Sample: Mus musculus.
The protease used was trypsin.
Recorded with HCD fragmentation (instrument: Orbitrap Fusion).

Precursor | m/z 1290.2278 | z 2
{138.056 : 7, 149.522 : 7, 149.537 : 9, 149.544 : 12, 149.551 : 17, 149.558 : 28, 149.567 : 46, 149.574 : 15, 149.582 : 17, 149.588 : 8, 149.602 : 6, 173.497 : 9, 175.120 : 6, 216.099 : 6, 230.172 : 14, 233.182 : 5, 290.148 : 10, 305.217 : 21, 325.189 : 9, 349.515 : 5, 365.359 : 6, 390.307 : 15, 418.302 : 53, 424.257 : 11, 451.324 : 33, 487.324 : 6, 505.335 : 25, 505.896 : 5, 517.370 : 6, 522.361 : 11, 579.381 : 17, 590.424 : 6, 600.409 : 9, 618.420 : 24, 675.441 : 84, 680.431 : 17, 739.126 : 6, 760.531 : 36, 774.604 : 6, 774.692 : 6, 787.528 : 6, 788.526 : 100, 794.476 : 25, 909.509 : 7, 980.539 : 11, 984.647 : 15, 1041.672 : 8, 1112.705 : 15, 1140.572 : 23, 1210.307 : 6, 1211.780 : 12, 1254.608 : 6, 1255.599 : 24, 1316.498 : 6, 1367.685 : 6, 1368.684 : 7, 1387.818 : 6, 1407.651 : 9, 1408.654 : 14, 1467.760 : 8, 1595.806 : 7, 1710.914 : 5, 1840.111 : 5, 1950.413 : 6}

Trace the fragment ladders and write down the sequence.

The neutral mass calculated from the precursor m/z 1290.2278 and charge 2+ is 2578.441 Da.

y series, reading in from the C-terminus, initial value water plus a proton (19.018):
y1 451.324: +432.306 = K(+304.21)
y2 522.361: +71.037 = A
y3 579.381: +57.020 = G
y4 680.431: +101.050 = T
y5 794.476: +114.045 = N
y6 909.509: +115.033 = D
y7 980.539: +71.030 = A
y8 1140.572: +160.033 = C(+57.02)
y9 1255.599: +115.027 = a mass that would fit D
y10 1368.684: +113.085 = L/I
y11 1467.760: +99.076 = V
y? 1595.806: +128.046 = possibly Q, or A + G
End of the y ladder to MH+: 983.64 = an open gap

b series, reading in from the N-terminus, initial value a proton (1.007):
b1 418.302: +417.295 = L/I with the terminal +304.21
b2 505.335: +87.033 = S
b3 618.420: +113.085 = L/I
b4 675.441: +57.021 = G
b5 788.526: +113.085 = L/I
b7 984.647: +196.121 = possibly P + V
b8 1041.672: +57.025 = G
b9 1112.705: +71.033 = A
b10 1211.780: +99.075 = V

Putting the steps together: [+304.2071]-LSLGL[196.121 Da]GAVL[115.027 Da]C[+57.0215]ADNTGAK[+304.2071]. This is not a full sequence. L stands for leucine or isoleucine, which have the same mass.

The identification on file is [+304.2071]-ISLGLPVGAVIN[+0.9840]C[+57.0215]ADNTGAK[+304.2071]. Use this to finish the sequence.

PV weighs 196.121, for the gap of 196.121.
N[+0.9840] weighs 115.027, for the gap of 115.027.
The whole peptide comes to 2578.429 Da, against 2578.441 measured.

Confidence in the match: confident, 98%
Fragment annotation:
216.099	internal-NT
305.217	intact tag
325.189	internal-PVGA
390.307	a1
418.302	b1
424.257	internal-PVGAV
451.324	y1
487.324	b2-H2O
505.335	b2
522.361	y2
579.381	y3
590.424	a3
600.409	b3-H2O
618.420	b3
675.441	b4
680.431	y4
760.531	a5
788.526	b5
794.476	y5
909.509	y6
980.539	y7
984.647	b7
1041.672	b8
1112.705	b9
1140.572	y8
1211.780	b10
1255.599	y9
1368.684	y10
1467.760	y11
1595.806	y13